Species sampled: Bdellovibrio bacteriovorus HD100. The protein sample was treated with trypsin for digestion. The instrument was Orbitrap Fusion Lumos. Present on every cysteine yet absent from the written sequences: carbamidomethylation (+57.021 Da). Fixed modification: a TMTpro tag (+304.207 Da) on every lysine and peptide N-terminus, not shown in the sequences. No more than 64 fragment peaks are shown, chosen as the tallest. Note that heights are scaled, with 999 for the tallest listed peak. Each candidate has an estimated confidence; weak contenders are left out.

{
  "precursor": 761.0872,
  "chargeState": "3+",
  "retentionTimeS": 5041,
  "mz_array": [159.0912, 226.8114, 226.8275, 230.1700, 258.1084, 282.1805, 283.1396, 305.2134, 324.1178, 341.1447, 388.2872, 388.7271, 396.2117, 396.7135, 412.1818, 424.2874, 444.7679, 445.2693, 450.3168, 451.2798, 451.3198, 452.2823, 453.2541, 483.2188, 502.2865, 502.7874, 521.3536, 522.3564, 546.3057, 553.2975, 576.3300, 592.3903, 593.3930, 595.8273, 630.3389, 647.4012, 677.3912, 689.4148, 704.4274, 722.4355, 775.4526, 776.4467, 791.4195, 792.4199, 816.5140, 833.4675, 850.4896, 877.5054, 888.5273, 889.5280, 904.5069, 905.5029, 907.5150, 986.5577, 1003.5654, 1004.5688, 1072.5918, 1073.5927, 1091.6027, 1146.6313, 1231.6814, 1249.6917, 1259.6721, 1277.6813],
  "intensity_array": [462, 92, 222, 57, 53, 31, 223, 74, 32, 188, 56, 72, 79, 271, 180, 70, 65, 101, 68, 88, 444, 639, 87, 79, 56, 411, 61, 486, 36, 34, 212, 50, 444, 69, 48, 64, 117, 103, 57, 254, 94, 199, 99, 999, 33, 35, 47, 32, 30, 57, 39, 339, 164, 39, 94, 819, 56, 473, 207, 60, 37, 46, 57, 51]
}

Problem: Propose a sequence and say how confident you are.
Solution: FPQDIVSWPGQEAAK, 0.99

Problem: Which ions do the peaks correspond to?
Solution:
- y1+, 451.3198
- y2+, 522.3564
- y3+, 593.3930
- y4+, 722.4355
- y5+, 850.4896
- y6+, 907.5150
- y7++, 502.7874
- y8++, 595.8273
- b1+, 452.2823
- b3+, 677.3912
- b4+, 792.4199
- b5+, 905.5029
- b6+, 1004.5688
- b7+, 1091.6027
- b8+, 1277.6813
- y4-H2O+, 704.4274
- y5-NH3+, 833.4675
- y9-H2O++, 630.3389
- b6-H2O+, 986.5577
- b7-H2O+, 1073.5927
- b8-H2O+, 1259.6721
- a1+, 424.2874
- a5+, 877.5054
- a8+, 1249.6917
- int QE, 258.1084
- int PGQ, 283.1396
- int PQD, 341.1447
- int PGQE, 412.1818
- int PGQEA, 483.2188
- int PQDIV, 553.2975
- immonium W, 159.0912
- tag ion, 305.2134

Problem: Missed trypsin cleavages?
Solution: Count: 0.

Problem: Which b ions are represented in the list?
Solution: b1, b3, b4, b5, b6, b7 and b8.

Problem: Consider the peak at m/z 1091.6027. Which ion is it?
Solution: You are looking at b7+ at m/z 1091.6027, which corresponds to the first 7 residues (FPQDIVS), charge 1+.